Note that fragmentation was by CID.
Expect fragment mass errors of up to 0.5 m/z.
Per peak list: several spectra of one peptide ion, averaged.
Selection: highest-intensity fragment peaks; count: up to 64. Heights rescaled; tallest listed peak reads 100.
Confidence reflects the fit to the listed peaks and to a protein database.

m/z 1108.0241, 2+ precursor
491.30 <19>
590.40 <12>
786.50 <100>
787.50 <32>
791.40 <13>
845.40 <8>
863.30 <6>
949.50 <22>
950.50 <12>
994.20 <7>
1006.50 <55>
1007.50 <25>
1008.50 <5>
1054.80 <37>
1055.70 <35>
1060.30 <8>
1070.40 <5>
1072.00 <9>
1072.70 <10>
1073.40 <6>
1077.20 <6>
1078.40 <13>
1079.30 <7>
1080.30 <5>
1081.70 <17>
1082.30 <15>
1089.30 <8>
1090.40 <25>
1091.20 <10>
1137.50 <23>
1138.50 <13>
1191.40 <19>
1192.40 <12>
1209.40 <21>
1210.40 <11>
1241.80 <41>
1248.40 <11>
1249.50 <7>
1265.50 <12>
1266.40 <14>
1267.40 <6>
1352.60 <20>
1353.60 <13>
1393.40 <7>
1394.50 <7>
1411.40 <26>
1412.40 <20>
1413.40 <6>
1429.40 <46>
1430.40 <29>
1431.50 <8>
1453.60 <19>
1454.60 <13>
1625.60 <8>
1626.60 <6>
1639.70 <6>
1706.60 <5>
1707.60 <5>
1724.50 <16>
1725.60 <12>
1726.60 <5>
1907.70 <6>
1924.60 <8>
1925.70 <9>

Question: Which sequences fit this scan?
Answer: EVMDTWTSQMGYPVVTVSGK [confident]

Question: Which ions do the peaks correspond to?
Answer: 491.30 is y5 | 590.40 is y6 | 786.50 is y8 | 787.50 is y8 isotope | 845.40 is b7-H2O | 863.30 is b7 | 949.50 is y9 | 950.50 is y9 isotope | 1006.50 is y10 | 1007.50 is y10 isotope | 1060.30 is b9-H2O | 1078.40 is b9 | 1079.30 is b9 isotope | 1137.50 is y11 | 1138.50 is y11 isotope | 1191.40 is b10-H2O | 1209.40 is b10 | 1210.40 is b10 isotope | 1248.40 is b11-H2O | 1265.50 is y12 | 1266.40 is b11 | 1267.40 is b11 isotope | 1352.60 is y13 | 1353.60 is y13 isotope | 1411.40 is b12-H2O | 1412.40 is b12-H2O isotope | 1429.40 is b12 | 1430.40 is b12 isotope | 1453.60 is y14 | 1454.60 is y14 isotope | 1625.60 is b14 | 1626.60 is b14 isotope | 1639.70 is y15 | 1706.60 is b15-H2O | 1907.70 is b17-NH3